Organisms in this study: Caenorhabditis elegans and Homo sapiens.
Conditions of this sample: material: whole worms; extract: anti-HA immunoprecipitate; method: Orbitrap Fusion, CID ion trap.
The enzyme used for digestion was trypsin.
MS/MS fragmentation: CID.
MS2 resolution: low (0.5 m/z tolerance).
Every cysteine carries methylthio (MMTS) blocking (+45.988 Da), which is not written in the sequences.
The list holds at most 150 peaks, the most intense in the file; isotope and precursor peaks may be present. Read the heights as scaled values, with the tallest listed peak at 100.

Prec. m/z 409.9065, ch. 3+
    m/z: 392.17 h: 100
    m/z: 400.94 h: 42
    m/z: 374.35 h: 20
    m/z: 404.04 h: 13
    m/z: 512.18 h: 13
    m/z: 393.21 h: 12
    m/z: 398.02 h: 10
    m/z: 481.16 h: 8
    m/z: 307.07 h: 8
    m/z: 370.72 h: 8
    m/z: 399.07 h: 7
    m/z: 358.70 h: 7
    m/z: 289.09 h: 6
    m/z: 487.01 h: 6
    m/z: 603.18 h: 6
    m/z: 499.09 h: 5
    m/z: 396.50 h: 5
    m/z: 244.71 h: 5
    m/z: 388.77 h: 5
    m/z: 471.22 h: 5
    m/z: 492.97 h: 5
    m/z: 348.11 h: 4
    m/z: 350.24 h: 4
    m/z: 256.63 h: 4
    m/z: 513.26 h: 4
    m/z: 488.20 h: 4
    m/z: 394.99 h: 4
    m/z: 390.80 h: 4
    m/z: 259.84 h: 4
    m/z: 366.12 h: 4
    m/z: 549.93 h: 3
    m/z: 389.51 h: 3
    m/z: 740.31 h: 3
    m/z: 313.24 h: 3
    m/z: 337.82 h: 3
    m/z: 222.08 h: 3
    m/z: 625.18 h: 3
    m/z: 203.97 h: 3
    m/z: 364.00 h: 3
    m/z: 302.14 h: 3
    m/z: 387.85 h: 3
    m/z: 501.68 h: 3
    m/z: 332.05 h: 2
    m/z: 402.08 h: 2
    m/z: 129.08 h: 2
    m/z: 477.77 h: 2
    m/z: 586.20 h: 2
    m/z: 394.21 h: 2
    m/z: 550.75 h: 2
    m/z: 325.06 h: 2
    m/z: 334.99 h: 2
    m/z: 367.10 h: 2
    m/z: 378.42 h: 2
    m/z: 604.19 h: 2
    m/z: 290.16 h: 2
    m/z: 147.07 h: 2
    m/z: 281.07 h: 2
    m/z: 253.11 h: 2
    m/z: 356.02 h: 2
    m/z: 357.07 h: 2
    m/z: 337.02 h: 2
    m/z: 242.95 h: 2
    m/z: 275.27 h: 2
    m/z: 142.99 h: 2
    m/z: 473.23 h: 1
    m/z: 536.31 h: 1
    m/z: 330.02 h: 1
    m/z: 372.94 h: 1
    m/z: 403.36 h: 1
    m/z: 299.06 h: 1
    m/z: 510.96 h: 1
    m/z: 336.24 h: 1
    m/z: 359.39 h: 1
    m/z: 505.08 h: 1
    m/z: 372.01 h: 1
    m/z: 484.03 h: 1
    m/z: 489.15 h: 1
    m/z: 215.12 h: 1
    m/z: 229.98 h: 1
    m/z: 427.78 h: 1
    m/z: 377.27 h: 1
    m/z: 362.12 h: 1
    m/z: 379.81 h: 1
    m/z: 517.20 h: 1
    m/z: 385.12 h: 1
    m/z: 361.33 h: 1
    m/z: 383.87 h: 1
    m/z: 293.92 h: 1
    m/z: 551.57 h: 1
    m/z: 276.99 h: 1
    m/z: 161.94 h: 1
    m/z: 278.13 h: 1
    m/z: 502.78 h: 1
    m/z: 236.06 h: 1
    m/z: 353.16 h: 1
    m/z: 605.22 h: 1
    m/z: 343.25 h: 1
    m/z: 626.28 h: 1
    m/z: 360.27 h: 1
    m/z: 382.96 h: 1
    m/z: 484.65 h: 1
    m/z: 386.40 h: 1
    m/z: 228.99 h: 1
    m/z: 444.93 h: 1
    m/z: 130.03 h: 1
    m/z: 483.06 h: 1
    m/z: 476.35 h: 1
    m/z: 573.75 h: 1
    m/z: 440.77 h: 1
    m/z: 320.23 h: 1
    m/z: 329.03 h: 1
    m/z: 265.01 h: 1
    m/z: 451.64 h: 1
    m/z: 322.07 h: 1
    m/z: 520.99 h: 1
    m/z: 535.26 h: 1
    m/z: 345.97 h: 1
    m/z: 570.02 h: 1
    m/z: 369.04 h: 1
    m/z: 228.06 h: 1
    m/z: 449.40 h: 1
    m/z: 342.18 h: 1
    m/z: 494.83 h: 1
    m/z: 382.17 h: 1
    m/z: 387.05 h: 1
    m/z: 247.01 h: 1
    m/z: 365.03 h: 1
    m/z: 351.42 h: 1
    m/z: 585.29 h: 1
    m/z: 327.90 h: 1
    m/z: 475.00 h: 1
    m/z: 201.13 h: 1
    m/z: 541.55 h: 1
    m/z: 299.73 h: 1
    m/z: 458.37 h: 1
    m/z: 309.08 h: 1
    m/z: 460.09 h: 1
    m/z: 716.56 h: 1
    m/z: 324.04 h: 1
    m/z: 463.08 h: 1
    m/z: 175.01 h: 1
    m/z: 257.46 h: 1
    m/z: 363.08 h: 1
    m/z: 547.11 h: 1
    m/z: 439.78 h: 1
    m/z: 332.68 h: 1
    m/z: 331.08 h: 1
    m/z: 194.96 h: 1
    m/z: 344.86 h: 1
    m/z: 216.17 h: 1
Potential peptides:
  RVHPHLVNAGK: 0.85
  something else: 0.15
Molecular formula: C54H90N20O13 | Precursor error: -1.6 ppm | Bond coverage: 1 of 10 | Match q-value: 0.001 | Protein match: Xenotropic and polytropic retrovirus receptor 1 homolog (CELE_Y39A1A.22, Q9XX10) | Measured neutral mass: 1226.698 Da
Ions assigned: 244.71 -> y5++, 740.31 -> b6+, 404.04 -> parent-H2O+++